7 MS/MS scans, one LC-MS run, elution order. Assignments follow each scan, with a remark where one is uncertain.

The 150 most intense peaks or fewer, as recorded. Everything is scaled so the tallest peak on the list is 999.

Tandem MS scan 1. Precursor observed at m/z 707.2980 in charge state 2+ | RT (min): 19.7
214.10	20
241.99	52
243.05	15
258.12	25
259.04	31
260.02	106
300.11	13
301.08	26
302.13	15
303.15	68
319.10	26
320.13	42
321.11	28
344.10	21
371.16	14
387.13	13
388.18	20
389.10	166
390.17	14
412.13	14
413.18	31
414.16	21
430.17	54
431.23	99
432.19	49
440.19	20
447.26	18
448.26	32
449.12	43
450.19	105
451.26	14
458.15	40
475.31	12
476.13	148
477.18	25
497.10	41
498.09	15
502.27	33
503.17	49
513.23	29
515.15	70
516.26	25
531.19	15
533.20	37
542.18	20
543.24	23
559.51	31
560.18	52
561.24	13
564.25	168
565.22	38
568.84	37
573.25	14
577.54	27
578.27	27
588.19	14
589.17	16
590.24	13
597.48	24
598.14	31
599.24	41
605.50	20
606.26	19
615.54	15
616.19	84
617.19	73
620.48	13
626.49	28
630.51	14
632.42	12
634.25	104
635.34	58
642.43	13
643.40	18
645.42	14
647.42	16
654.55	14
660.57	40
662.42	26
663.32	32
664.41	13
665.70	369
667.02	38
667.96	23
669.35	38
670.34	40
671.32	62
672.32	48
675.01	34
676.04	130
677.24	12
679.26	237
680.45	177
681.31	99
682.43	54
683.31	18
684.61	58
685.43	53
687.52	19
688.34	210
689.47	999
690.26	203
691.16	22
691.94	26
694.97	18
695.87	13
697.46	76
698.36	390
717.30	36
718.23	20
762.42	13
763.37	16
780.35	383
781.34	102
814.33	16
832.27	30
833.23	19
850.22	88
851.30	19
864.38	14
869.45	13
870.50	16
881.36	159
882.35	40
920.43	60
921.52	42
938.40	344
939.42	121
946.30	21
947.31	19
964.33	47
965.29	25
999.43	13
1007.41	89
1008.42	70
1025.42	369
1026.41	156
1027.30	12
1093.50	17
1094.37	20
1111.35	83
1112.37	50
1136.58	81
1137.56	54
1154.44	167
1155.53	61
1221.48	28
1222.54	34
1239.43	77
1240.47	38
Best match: [+57.0215]-SDESGTTDNFQR
Posterior probability: 70%
Not ruled out: none found
Fragment matches: 241.99 b2-H2O, 260.02 b2, 303.15 y2, 389.10 b3, 390.17 b3 isotope, 450.19 y3, 451.26 y3 isotope, 458.15 b4-H2O, 476.13 b4, 477.18 b4 isotope, 515.15 b5-H2O, 516.26 b5-H2O isotope, 533.20 b5, 564.25 y4, 565.22 y4 isotope, 616.19 b6-H2O, 634.25 b6, 679.26 y5, 698.36 precursor-H2O++, 717.30 b7-H2O, 718.23 b7-H2O isotope, 780.35 y6, 781.34 y6 isotope, 832.27 b8-H2O, 833.23 b8-H2O isotope, 850.22 b8, 851.30 b8 isotope, 881.36 y7, 882.35 y7 isotope, 920.43 y8-H2O, 921.52 y8-H2O isotope, 938.40 y8, 939.42 y8 isotope, 946.30 b9-H2O, 964.33 b9, 965.29 b9 isotope, 1007.41 y9-H2O, 1025.42 y9, 1026.41 y9 isotope, 1094.37 b10-NH3, 1111.35 b10, 1112.37 b10 isotope, 1154.44 y10, 1155.53 y10 isotope, 1221.48 b11-H2O, 1239.43 b11, 1240.47 b11 isotope

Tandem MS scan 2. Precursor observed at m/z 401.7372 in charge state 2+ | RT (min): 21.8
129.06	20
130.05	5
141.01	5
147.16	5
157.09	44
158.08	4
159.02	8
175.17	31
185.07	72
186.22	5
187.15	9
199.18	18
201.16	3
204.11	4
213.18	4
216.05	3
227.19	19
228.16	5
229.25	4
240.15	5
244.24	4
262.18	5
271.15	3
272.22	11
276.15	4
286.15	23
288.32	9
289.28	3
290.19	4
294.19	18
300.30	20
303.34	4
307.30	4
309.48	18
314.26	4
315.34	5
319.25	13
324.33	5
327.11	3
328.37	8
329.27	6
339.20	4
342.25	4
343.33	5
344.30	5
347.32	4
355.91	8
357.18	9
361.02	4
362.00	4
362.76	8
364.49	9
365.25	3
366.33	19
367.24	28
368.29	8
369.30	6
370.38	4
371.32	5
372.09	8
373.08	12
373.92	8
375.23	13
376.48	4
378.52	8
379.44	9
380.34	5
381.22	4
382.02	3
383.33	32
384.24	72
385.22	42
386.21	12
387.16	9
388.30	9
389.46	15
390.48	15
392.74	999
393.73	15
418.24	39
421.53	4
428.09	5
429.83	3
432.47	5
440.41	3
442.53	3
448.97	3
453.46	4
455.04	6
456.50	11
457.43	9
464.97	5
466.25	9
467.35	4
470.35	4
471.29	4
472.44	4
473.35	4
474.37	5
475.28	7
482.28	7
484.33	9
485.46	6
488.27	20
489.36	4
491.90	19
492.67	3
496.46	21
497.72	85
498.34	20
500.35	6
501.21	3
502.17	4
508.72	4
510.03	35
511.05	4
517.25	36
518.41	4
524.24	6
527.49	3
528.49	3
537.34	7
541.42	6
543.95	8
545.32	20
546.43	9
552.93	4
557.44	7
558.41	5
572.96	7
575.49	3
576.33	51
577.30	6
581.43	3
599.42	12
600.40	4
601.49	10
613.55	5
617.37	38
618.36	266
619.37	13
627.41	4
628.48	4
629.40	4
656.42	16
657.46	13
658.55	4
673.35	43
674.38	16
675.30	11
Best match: ALTVVN[+0.9840]GK
Posterior probability: 98%
Not ruled out: none found
Mods: deamidation on N6
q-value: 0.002
Fragment matches: 157.09 a2, 185.07 b2, 286.15 b3, 367.24 b4-H2O, 368.29 b4-H2O isotope, 385.22 b4, 386.21 b4 isotope, 392.74 precursor-H2O++, 418.24 y4, 517.25 y5, 518.41 y5 isotope, 618.36 y6, 619.37 y6 isotope

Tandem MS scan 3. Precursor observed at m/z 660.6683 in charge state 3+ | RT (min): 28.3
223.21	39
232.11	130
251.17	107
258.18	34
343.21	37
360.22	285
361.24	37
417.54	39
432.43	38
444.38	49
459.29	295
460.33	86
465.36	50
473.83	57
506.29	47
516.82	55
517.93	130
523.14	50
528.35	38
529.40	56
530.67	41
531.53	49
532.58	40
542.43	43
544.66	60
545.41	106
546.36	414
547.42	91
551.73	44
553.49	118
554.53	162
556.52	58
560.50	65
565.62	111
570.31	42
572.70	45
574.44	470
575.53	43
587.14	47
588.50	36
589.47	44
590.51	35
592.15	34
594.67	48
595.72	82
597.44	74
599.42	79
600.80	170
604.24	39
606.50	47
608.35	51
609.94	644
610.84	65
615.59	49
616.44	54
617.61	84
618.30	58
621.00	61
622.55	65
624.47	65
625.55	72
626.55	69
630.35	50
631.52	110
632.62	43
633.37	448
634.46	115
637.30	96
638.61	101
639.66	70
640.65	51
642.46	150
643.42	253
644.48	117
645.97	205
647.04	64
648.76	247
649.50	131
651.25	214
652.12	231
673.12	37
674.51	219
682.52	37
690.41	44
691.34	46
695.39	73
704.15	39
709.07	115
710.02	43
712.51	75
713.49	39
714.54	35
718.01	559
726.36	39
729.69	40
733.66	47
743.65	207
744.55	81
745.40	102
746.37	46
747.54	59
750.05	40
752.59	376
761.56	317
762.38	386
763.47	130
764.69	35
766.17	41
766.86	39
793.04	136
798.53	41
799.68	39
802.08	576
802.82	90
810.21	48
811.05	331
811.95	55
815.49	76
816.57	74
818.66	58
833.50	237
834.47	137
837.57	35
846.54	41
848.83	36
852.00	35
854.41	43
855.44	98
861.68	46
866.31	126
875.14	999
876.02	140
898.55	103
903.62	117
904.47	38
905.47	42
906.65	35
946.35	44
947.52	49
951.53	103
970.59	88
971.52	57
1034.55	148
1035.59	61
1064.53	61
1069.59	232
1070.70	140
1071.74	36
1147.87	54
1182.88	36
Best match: RYAN[+0.9840]AIGSAELAESSVQGR
Posterior probability: 90%
Not ruled out: none found
Mods: deamidation on N4
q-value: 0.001
Fragment matches: 232.11 y2, 360.22 y3, 361.24 y3 isotope, 459.29 y4, 460.33 y4 isotope, 506.29 b4, 517.93 b10++, 528.35 y5-H2O, 546.36 y5, 547.42 y5 isotope, 574.44 b11++, 600.80 b12-H2O++, 609.94 b12++, 617.61 y12++, 633.37 y6, 634.46 y6 isotope, 645.97 y13++, 674.51 b13++, 690.41 b6, 709.07 b14-H2O++, 718.01 b14++, 745.40 y7-NH3, 746.37 y7-NH3 isotope, 752.59 b15-H2O++, 761.56 b15++, 762.38 y7, 763.47 y7 isotope, 802.08 b16-H2O++, 811.05 b16++, 833.50 y8, 875.14 b17++, 903.62 b18++ or y18-H2O++, 905.47 b9, 1034.55 b10, 1035.59 b10 isotope

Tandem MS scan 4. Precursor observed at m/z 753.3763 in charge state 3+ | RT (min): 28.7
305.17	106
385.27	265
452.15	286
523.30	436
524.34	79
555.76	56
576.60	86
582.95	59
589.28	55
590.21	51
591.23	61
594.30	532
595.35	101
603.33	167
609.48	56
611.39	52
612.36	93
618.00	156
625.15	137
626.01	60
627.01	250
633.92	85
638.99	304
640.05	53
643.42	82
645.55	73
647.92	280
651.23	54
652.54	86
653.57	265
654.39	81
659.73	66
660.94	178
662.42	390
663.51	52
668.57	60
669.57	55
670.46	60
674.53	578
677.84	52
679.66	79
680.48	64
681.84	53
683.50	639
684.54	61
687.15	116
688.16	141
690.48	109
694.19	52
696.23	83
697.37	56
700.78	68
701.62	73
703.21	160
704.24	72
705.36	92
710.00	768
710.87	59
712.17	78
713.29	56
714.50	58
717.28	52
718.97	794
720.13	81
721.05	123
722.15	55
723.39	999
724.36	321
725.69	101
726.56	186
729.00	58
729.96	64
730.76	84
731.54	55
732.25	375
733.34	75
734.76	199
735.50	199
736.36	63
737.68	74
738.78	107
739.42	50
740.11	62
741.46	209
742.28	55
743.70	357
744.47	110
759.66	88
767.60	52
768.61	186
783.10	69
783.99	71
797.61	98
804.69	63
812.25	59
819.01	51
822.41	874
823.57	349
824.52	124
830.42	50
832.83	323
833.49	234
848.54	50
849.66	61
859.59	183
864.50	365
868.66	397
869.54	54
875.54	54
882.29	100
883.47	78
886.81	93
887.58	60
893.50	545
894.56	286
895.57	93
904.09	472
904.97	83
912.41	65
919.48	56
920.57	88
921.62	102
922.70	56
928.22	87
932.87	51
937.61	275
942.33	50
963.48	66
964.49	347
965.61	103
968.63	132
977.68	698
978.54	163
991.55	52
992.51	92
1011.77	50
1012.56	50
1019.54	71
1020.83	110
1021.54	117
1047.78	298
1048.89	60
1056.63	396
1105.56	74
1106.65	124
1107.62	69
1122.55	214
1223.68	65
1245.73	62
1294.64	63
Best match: LGTLTNATH[+57.0215]ADAAAAVEAAM[+15.9949]SAK
Posterior probability: 65%
Not ruled out: LGTLTNATHAD[+57.0215]AAAAVEAAM[+15.9949]SAK - 10%
The peaks do not settle the modification site.
Fragment matches (top candidate): 305.17 y3, 385.27 b4, 452.15 y4, 523.30 y5, 524.34 y5 isotope, 594.30 y6, 595.35 y6 isotope, 611.39 y13++, 612.36 b12++, 638.99 b13-H2O++, 643.42 a7, 647.92 b13++, 674.53 b14-H2O++, 683.50 b14++, 705.36 y7-H2O, 718.97 b15++, 723.39 y7, 724.36 y7 isotope, 743.70 y15++, 768.61 b16++, 822.41 y8, 823.57 y8 isotope, 832.83 b17++, 859.59 b18-H2O++, 868.66 b18++, 893.50 y9, 894.56 y9 isotope, 904.09 b19++, 937.61 y19++, 964.49 y10, 965.61 y10 isotope, 968.63 b20-H2O++, 977.68 b20++, 1019.54 b10-H2O, 1056.63 b22++, 1106.65 y12, 1107.62 y12 isotope, 1223.68 b12, 1294.64 b13

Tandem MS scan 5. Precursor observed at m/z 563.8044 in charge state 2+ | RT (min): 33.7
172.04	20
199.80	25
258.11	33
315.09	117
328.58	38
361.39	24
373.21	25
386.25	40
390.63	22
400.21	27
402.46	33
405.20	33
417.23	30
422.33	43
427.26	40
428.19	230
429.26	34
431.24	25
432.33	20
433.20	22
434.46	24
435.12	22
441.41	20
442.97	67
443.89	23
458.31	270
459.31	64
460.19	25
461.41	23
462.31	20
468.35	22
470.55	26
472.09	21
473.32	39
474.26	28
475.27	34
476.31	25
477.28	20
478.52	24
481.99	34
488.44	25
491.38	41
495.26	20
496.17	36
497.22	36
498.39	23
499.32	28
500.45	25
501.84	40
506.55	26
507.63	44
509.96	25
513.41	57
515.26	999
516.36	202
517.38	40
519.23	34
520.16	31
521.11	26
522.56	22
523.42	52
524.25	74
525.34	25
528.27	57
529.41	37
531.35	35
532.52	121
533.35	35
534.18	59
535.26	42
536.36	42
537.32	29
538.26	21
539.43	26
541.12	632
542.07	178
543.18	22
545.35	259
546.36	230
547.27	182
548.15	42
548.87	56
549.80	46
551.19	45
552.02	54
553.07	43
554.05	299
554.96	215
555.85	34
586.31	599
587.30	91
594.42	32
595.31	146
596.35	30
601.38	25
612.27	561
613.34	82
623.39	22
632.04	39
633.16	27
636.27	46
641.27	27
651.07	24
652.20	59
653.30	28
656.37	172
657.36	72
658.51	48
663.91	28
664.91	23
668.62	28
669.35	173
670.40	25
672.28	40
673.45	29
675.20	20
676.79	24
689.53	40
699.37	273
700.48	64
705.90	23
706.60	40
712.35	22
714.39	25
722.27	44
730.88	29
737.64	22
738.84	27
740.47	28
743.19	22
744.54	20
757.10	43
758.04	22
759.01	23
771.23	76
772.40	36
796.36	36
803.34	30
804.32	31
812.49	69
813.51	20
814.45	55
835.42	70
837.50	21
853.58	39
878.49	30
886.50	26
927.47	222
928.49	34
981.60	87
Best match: [+57.0215]-AADLLAGPWR
Posterior probability: 70%
Not ruled out: none found
Fragment matches: 315.09 b3, 400.21 a4, 428.19 b4, 429.26 b4 isotope, 458.31 y3, 459.31 y3 isotope, 515.26 y4, 516.36 y4 isotope, 541.12 b5, 542.07 b5 isotope, 586.31 y5, 587.30 y5 isotope, 612.27 b6, 613.34 b6 isotope, 669.35 b7, 670.40 b7 isotope, 699.37 y6, 700.48 y6 isotope, 812.49 y7, 813.51 y7 isotope, 927.47 y8, 928.49 y8 isotope

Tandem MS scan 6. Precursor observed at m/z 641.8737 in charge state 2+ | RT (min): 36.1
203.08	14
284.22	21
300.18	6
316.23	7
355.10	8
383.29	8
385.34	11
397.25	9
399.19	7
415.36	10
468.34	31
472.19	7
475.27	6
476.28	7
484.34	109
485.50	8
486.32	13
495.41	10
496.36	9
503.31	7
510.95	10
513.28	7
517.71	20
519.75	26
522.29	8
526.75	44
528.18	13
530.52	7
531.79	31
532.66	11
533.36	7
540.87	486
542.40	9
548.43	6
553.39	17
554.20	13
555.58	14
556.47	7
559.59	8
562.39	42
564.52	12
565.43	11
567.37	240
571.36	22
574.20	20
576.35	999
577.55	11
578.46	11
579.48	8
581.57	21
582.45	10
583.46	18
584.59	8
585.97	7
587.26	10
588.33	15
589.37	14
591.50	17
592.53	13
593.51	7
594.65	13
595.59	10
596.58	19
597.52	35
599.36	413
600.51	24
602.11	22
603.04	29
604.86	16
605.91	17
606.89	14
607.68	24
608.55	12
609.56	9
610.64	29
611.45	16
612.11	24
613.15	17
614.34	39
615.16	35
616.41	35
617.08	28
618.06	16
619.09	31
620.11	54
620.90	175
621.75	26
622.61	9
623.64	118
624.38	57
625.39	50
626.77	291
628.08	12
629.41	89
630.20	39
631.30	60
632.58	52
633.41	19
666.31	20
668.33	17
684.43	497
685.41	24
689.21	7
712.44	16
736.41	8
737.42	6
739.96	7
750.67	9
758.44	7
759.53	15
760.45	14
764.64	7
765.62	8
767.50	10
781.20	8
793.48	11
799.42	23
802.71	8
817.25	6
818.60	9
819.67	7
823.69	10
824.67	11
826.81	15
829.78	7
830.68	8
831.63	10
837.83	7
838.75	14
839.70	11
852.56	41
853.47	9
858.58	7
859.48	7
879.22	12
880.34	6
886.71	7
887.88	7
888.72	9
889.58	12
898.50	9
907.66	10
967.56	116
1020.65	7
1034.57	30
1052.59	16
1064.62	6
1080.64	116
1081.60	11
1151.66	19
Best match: RVEVSLPADLAL
Posterior probability: 99%
Not ruled out: none found
Mods: none
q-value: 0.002
Fragment matches: 484.34 b4, 485.50 b4 isotope, 540.87 b10++, 567.37 b11-H2O++, 571.36 b5, 576.35 b11++, 599.36 y6, 600.51 y6 isotope, 684.43 b6, 685.41 b6 isotope, 799.42 y8, 852.56 b8, 853.47 b8 isotope, 967.56 b9, 1080.64 b10, 1081.60 b10 isotope

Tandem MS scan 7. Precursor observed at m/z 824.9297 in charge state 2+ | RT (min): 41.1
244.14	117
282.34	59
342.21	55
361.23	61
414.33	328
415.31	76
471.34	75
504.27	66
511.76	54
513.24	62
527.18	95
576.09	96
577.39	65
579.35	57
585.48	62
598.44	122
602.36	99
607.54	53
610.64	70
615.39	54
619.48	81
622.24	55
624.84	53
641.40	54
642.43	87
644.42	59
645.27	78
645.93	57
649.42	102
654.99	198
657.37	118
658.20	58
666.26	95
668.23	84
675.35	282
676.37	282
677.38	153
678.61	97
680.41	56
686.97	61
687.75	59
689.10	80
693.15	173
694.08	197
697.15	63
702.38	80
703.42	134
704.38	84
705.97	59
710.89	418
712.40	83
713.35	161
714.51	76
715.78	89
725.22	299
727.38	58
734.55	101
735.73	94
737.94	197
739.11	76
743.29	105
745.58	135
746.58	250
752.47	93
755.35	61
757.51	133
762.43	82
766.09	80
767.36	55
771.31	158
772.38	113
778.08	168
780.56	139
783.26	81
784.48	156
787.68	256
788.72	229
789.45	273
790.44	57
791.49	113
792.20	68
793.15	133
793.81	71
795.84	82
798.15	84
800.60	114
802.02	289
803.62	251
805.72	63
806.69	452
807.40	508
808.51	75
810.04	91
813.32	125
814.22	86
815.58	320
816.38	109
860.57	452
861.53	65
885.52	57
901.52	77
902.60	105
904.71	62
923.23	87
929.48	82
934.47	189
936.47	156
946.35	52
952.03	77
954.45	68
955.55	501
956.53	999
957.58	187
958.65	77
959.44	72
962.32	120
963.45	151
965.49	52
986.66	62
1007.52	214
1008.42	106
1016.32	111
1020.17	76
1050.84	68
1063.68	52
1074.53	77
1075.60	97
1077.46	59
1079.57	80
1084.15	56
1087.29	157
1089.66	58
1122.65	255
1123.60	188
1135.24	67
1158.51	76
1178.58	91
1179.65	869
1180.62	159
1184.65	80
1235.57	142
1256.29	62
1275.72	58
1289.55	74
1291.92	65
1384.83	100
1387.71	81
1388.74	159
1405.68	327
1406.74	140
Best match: IDLQGN[+0.9840]FFDAIGLPK
Posterior probability: 90%
Not ruled out: IDLQ[+0.9840]GNFFDAIGLPK - 5%
The peaks do not settle the modification site.
Mods: deamidation on N6
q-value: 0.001
Fragment matches (top candidate): 244.14 y2, 342.21 b3, 414.33 y4, 415.31 y4 isotope, 598.44 y6, 642.43 b6, 710.89 y13++, 713.35 y7, 714.51 y7 isotope, 789.45 b7, 790.44 b7 isotope, 815.58 precursor-H2O++, 860.57 y8, 861.53 y8 isotope, 936.47 b8, 1007.52 y9, 1008.42 y9 isotope, 1122.65 y10, 1123.60 y10 isotope, 1179.65 y11, 1180.62 y11 isotope, 1235.57 b11, 1275.72 b12-NH3, 1387.71 b13-H2O, 1388.74 b13-NH3, 1405.68 b13, 1406.74 b13 isotope

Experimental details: The sample was sourced from Mycobacterium tuberculosis variant bovis BCG. The sample: strain: BCG; material: membrane vesicles; extract: SDS-PAGE in-gel tryptic digest. The protease here was trypsin. Spectrometer: LTQ Orbitrap Velos Pro. MS2 resolution: low (0.5 m/z tolerance).